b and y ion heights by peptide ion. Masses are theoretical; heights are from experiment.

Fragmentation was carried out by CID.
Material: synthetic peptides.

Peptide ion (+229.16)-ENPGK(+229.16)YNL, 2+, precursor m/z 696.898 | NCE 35
359.213: 20 <b1>
460.774: 3 <y6²⁺>
473.256: 31 <b2>
492.798: 25 <b5²⁺>
570.308: 2 <b3>
574.329: 25 <b6²⁺>
627.330: 3 <b4>
631.351: 100 <b7²⁺>
766.466: 4 <y4>
823.488: 5 <y5>
920.540: 50 <y6>
984.588: 1 <b5>
1034.583: 24 <y7>

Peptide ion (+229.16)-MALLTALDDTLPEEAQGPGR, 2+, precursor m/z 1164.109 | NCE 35
361.211: 8 <b1>
432.248: 33 <b2>
545.332: 42 <b3>
585.310: 25 <y6>
658.416: 33 <b4>
714.353: 17 <y7>
759.464: 25 <b5>
784.881: 8 <y15²⁺>
830.501: 42 <b6>
940.448: 83 <y9>
943.585: 33 <b7>
984.008: 17 <y19²⁺>
1053.532: 25 <y10>
1058.612: 83 <b8>
1154.580: 100 <y11>
1173.639: 42 <b9>
1269.607: 75 <y12>
1274.686: 25 <b10>
1384.634: 42 <y13>
1387.770: 42 <b11>
1497.718: 25 <y14>
1568.755: 33 <y15>
1613.866: 17 <b13>
1669.803: 42 <y16>
1742.908: 17 <b14>
1782.887: 25 <y17>
1895.971: 8 <y18>
1942.004: 8 <b16>

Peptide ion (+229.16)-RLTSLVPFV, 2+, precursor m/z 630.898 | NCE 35
265.155: 7 <y2>
344.221: 3 <b4²⁺>
362.207: 34 <y3>
400.763: 9 <b5²⁺>
450.297: 31 <b6²⁺>
461.276: 2 <y4>
499.355: 30 <b2>
572.358: 28 <b8²⁺>
574.360: 4 <y5>
600.403: 2 <b3>
687.435: 4 <b4>
800.519: 12 <b5>
899.588: 100 <b6>
1143.709: 1 <b8>

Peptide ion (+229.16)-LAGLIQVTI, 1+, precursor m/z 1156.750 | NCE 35
343.254: 3 <b1>
414.291: 7 <b2>
471.313: 15 <b3>
584.397: 36 <b4>
697.481: 47 <b5>
814.503: 1 <y8>
825.540: 85 <b6>
924.608: 100 <b7>
1025.656: 45 <b8>

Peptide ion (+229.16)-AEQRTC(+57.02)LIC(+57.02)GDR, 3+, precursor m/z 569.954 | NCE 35
175.119: 13 <y1>
301.207: 7 <b1>
347.167: 3 <y3>
357.708: 8 <b4²⁺>
367.187: 3 <y6²⁺>
408.232: 2 <b5²⁺>
430.250: 60 <b2>
447.202: 2 <y7²⁺>
488.248: 6 <b6²⁺>
507.198: 15 <y4>
544.790: 14 <b7²⁺>
558.308: 9 <b3>
575.776: 2 <y9²⁺>
601.332: 13 <b8²⁺>
620.282: 13 <y5>
639.806: 66 <y10²⁺>
681.347: 12 <b9²⁺>
704.327: 4 <y11²⁺>
709.858: 4 <b10²⁺>
733.366: 8 <y6>
767.371: 100 <b11²⁺>
893.397: 5 <y7>
994.444: 5 <y8>

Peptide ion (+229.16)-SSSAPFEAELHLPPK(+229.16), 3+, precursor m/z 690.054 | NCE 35
376.276: 30 <y1>
410.766: 2 <y5²⁺>
473.328: 7 <y2>
491.266: 1 <b3>
562.303: 7 <b4>
567.348: 2 <y8²⁺>
570.381: 89 <y3>
683.465: 7 <y4>
693.349: 43 <b11²⁺>
749.891: 100 <b12²⁺>
789.448: 3 <y12²⁺>
798.417: 2 <b13²⁺>
806.425: 2 <b6>
820.524: 4 <y5>
846.943: 1 <b14²⁺>
935.467: 5 <b7>
1006.504: 2 <b8>
1135.547: 8 <b9>
1248.631: 19 <b10>

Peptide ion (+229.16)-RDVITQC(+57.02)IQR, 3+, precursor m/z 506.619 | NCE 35
175.119: 23 <y1>
193.639: 12 <b1²⁺>
251.153: 94 <b2²⁺>
288.650: 3 <y4²⁺>
300.687: 19 <b3²⁺>
303.178: 12 <y2>
352.679: 1 <y5²⁺>
357.229: 20 <b4²⁺>
386.271: 6 <b1>
403.203: 9 <y6²⁺>
407.753: 20 <b5²⁺>
416.262: 27 <y3>
459.745: 2 <y7²⁺>
471.782: 47 <b6²⁺>
551.797: 78 <b7²⁺>
566.793: 1 <y9²⁺>
576.292: 52 <y4>
600.367: 6 <b3>
608.339: 51 <b8²⁺>
672.369: 100 <b9²⁺>
704.351: 32 <y5>
713.451: 9 <b4>
805.398: 41 <y6>
814.498: 3 <b5>
918.483: 7 <y7>
942.557: 2 <b6>
1017.551: 20 <y8>
1215.672: 3 <b8>

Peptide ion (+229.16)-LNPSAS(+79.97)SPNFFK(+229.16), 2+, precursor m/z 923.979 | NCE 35
343.254: 25 <b1>
376.276: 28 <y1>
457.297: 76 <b2>
523.344: 22 <y2>
554.350: 4 <b3>
603.792: 2 <y8²⁺>
641.382: 14 <b4>
647.308: 4 <y9²⁺>
670.413: 11 <y3>
695.834: 9 <y10²⁺>
712.419: 28 <b5>
752.855: 4 <y11²⁺>
784.456: 12 <y4>
879.417: 7 <b6>
881.508: 72 <y5>
966.450: 2 <b7>
968.540: 100 <y6>
1063.502: 4 <b8>
1135.539: 13 <y7>
1177.545: 5 <b9>
1206.576: 3 <y8>
1293.608: 32 <y9>
1324.614: 4 <b10>
1390.661: 35 <y10>
1471.682: 9 <b11>
1504.703: 6 <y11>

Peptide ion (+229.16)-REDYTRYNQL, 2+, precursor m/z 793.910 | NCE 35
386.271: 14 <b1>
515.314: 8 <b2>
525.780: 8 <b6²⁺>
537.267: 1 <y4>
607.312: 5 <b7²⁺>
630.341: 91 <b3>
664.333: 17 <b8²⁺>
693.368: 4 <y5>
728.363: 57 <b9²⁺>
894.452: 1 <b5>
957.479: 100 <y7>
1050.553: 2 <b6>
1072.506: 14 <y8>
1201.548: 14 <y9>

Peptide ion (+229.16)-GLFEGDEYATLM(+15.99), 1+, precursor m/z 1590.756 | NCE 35
547.344: 7 <b3>
676.387: 21 <b4>
733.408: 5 <b5>
848.435: 91 <b6>
977.478: 47 <b7>
1140.541: 71 <b8>
1191.487: 1 <y10>
1211.578: 91 <b9>
1312.626: 71 <b10>
1425.710: 100 <b11>